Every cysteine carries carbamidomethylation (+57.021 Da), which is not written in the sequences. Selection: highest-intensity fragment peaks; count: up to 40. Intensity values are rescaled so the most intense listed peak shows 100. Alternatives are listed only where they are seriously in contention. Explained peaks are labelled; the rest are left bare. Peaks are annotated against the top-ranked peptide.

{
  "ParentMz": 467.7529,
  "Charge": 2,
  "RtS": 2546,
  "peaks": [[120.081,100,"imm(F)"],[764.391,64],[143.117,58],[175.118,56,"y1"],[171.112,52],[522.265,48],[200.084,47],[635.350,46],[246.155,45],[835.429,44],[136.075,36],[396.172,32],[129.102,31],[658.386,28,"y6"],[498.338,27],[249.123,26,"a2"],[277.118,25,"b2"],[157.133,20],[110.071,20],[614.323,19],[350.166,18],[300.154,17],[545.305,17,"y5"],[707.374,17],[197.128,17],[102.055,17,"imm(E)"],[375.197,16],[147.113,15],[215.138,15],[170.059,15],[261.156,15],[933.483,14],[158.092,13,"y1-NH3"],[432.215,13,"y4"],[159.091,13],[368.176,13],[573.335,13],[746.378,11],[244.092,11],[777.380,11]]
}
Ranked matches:
1. FEIIAGER [85%]
PTMs: none
Molecular formula: C42H67N11O13
Theoretical neutral mass: 933.4920 Da
Matched intensity: 27%
Bond coverage: 4 of 7
Measured neutral mass: 933.491 Da

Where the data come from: Enzyme: trypsin. MS instrument: Q Exactive.